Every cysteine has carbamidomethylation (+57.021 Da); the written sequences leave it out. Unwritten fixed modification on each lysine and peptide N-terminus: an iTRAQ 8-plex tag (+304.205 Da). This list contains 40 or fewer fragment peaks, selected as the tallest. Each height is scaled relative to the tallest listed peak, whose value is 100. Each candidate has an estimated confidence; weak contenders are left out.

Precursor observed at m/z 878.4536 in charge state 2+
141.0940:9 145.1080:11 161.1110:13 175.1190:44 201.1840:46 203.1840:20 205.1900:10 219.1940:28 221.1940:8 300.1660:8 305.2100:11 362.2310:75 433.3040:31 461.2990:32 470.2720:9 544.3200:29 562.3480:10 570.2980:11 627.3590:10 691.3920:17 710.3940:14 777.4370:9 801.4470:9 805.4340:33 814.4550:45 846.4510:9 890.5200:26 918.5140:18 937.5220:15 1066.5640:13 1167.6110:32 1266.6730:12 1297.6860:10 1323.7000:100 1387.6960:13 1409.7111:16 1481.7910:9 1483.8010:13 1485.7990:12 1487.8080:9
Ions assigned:
| m/z | ion |
|---|---|
| 175.1190 | y1 |
| 305.2100 | whole tag |
| 362.2310 | b1 |
| 433.3040 | a2 |
| 461.2990 | b2 |
| 470.2720 | y4-17 |
| 544.3200 | y5 |
| 562.3480 | b3 |
| 627.3590 | y6-64 |
| 691.3920 | b4 |
| 777.4370 | a5 |
| 805.4340 | b5 |
| 846.4510 | prec-64^2+ |
| 890.5200 | a6 |
| 918.5140 | b6 |
Proposed peptide: GVTENIM(ox)M(ox)GQLAR 99%
PTMs: oxidation on M7 and oxidation on M8; Elemental formula: C65[13C]7H126N21[15N]O24S2; Theoretical neutral mass: 1754.8962 Da; Precursor error: -2.0 ppm; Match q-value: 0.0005; Protein match: DNA-directed RNA polymerase subunit (PHATRDRAFT_15555, B7G9I2); Organism: Phaeodactylum tricornutum; Precursor neutral mass: 1754.893 Da; Order not fixed by the main ion series: G9-A12

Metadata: The sample analysed here came from Phaeodactylum tricornutum. Trypsin digestion, iTRAQ 8-plex labelling, fractionation, IMAC phosphopeptide enrichment for phospho runs, LC-MS/MS on LTQ Orbitrap Velos or Velos Pro. Sample details: material: cells. Enzymatic digestion was performed using trypsin. Instrument for these spectra: LTQ Orbitrap Velos.